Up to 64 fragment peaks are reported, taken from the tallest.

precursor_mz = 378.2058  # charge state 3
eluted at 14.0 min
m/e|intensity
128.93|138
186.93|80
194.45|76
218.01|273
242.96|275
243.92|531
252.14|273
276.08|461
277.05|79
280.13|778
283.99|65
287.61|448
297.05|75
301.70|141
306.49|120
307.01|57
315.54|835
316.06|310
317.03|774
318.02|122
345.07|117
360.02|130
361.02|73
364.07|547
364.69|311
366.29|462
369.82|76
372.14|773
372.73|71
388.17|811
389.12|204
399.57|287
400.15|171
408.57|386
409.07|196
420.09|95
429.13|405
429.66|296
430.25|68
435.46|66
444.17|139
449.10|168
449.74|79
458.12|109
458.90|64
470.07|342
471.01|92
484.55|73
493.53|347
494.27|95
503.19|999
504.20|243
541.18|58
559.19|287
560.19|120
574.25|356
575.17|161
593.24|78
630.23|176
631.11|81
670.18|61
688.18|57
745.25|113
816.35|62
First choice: FKPADADAVAK - near certain
Calculated monoisotopic mass: 1131.5924 Da | Error: +2.8 ppm | Order taken from the database: F1-K2, P3-A4, A10-K11
Peak labels:
194.45 y_4++
218.01 y_2
252.14 y_5++
276.08 b_2
280.13 b_5++
287.61 y_6++
315.54 b_6++
317.03 y_3
345.07 y_7++ or a_3
372.14 parent-H2O+++
388.17 y_4
389.12 y_4 isotope
399.57 b_8-H2O++
408.57 b_8++
420.09 y_9-H2O++
429.13 y_9++
444.17 b_4
449.10 b_9-H2O++
458.12 b_9++
493.53 y_10++ or b_10++
503.19 y_5
504.20 y_5 isotope
541.18 b_5-H2O
559.19 b_5
560.19 b_5 isotope
574.25 y_6
575.17 y_6 isotope
630.23 b_6
631.11 b_6 isotope
745.25 b_7
816.35 b_8

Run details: Sample conditions: organism: Homo sapiens; material: blood serum; extract: polymeric IgA1 fraction. The peptides come from proteins digested with trypsin. The experiment used LTQ Orbitrap Velos as its mass spectrometer. MS2 resolution: low (0.5 m/z tolerance).